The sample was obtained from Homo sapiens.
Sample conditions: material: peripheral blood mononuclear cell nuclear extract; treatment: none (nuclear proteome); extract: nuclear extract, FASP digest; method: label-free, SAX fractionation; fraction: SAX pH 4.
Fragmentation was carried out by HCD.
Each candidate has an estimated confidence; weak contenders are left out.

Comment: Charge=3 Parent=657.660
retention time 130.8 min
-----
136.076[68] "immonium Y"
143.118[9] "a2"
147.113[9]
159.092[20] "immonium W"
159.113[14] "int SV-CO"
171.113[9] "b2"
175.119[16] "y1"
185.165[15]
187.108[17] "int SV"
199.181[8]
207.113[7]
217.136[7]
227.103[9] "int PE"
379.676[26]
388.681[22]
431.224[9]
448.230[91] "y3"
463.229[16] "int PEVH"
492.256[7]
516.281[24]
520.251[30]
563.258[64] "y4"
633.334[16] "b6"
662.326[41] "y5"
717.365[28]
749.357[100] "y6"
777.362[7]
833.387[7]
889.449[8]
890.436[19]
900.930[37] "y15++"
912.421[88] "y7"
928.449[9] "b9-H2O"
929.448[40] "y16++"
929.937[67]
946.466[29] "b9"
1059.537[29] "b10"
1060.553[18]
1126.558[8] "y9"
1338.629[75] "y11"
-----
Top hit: LGPEVHPDTIYSVDWSR
Confidence in the match: 0.99
Formula: C89H131N23O28; Monoisotopic mass: 1969.9534 Da; Intensity explained: 72%; From protein: Coronin-1A (CORO1A, P31146); Protein positions: 170-186; Species: Homo sapiens